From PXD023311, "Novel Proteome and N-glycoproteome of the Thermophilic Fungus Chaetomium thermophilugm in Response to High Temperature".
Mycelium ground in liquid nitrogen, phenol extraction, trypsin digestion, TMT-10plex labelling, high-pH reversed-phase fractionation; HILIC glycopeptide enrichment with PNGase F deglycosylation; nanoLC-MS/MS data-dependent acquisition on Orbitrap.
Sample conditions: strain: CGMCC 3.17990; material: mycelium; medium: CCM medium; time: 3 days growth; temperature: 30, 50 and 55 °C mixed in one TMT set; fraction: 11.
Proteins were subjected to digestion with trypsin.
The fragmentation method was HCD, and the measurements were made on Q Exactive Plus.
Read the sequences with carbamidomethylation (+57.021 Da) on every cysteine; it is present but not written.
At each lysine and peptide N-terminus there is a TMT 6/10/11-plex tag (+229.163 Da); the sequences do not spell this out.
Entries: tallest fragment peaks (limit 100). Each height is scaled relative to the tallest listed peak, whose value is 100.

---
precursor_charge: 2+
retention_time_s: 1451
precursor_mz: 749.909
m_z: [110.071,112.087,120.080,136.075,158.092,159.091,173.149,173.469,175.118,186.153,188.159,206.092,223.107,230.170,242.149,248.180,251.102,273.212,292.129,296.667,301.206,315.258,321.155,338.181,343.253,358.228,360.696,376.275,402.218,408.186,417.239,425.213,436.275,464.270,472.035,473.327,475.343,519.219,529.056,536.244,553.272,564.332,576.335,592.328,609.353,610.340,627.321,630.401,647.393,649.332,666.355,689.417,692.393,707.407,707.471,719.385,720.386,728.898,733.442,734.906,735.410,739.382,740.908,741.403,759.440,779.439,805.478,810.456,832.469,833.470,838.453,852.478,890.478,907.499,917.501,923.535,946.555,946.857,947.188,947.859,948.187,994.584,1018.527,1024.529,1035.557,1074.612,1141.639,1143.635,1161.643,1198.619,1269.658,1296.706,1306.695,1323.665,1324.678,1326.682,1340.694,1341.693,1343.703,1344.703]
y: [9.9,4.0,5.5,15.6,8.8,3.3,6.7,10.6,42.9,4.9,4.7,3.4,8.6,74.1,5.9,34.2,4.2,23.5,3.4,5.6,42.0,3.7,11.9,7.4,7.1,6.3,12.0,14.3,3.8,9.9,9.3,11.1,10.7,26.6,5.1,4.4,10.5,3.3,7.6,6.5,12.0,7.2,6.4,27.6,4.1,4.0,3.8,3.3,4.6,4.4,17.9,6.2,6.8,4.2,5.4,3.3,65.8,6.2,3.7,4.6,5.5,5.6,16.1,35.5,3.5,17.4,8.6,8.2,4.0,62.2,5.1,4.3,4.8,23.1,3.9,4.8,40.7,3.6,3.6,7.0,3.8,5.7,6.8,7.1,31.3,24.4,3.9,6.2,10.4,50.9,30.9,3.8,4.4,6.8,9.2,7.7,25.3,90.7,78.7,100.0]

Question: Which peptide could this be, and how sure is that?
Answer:
- AYQQLLQSYR (0.90)

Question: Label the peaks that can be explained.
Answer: 112.087: Imm-R-NH3, 136.075: Imm-Y, 158.092: y1-NH3, 175.118: y1, 223.107: int. SY-CO, 230.170: tag ion, 242.149: int. QL, 251.102: int. SY, 273.212: a1, 292.129: int. YQ, 301.206: b1, 321.155: y2-NH3, 338.181: y2, 408.186: y3-NH3, 425.213: y3, 436.275: a2, 464.270: b2, 536.244: y4-NH3, 553.272: y4, 564.332: a3, 592.328: b3, 649.332: y5-NH3, 666.355: y5, 692.393: a4, 720.386: b4, 740.908: precursor-H2O^2, 741.403: precursor-NH3^2, 779.439: y6, 805.478: a5, 833.470: b5, 890.478: y7-NH3, 907.499: y7, 946.555: b6, 1018.527: y8-NH3, 1035.557: y8, 1074.612: b7, 1143.635: b8-H2O, 1161.643: b8, 1198.619: y9, 1306.695: b9-H2O

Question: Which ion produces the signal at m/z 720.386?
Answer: The identity of the m/z 720.386 peak is b4: the first 4 residues (AYQQ), charge 1+.

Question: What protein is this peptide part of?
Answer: 26S proteasome regulatory subunit-like protein (CTHT_0044010, G0S8Z7, Chaetomium thermophilum), residues 403 to 412.